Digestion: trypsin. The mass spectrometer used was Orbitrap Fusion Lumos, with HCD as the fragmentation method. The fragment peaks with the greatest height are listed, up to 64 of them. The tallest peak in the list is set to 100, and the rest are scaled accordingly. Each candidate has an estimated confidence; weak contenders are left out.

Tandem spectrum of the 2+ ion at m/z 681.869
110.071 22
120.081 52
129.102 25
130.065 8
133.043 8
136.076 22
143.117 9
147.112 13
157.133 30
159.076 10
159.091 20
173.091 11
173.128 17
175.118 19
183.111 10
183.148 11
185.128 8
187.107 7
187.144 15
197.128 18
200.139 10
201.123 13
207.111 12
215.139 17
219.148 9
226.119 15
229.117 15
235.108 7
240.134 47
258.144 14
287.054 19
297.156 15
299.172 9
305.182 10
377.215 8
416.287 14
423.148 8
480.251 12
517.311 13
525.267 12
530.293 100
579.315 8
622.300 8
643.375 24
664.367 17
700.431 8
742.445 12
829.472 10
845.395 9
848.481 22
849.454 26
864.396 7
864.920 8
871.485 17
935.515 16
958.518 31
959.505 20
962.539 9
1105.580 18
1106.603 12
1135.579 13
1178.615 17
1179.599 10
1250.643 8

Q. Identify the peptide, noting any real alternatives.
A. ASVFSEVLPQASK
Chance of being right: 0.99

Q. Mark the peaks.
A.
147.112 → y1
305.182 → y3
530.293 → y5
643.375 → y6
742.445 → y7
871.485 → y8
958.518 → y9
1105.580 → y10
159.076 → b2
258.144 → b3
129.102 → y1-H2O
240.134 → b3-H2O
297.156 → PQA internal
120.081 → immonium F
Probably co-isolated: ITVSGYDKSEIGQFAATVR [z=3] - y1 175.118, b2 215.139, y5 517.311, y8 849.454, y9 962.539, y11 1178.615